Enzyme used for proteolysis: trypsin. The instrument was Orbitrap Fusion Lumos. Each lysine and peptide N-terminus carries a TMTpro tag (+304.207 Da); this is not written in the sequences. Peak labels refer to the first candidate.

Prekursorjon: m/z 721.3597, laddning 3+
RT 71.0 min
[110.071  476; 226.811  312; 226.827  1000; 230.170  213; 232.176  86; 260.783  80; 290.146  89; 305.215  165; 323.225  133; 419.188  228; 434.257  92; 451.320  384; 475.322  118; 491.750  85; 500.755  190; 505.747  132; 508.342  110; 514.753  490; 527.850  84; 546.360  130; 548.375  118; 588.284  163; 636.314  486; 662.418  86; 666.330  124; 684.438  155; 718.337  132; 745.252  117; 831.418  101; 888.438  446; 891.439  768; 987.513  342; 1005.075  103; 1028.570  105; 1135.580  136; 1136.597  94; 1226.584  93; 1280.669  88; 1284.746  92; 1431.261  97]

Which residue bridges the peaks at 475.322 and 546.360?
The spacing of 71.038 matches alanine (A), whose residue mass is 71.037.

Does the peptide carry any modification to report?
None to report.

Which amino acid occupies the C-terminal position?
Arginine, symbol R.

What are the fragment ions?
290.146 = y2 +DR; 419.188 = y3 +E; 718.337 = y6 +AID; 831.418 = y7 +L; 888.438 = y8 +G; 987.513 = y9 +V; 636.314 = y11(2+) +HF; 475.322 = b2 +GL; 546.360 = b3 +A; 891.439 = b6 +DDD; 514.753 = b7(2+) +H; 588.284 = b8(2+) +F; 666.330 = b10(2+) +VG; 505.747 = b7-H2O(2+); 110.071 = imm H; 305.215 = whole tag

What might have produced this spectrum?
GLADDDHFVGLAIDEDR
ID confidence: secure
Next best: none in contention

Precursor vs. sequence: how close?
The deviation from the calculated m/z of 721.3610 is -1.8 ppm.

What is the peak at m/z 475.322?
You are looking at b2 at m/z 475.322, which corresponds to the first 2 residues (GL), charge 1+.

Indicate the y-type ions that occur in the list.
y2, y3, y6, y7, y8, y9 and y11.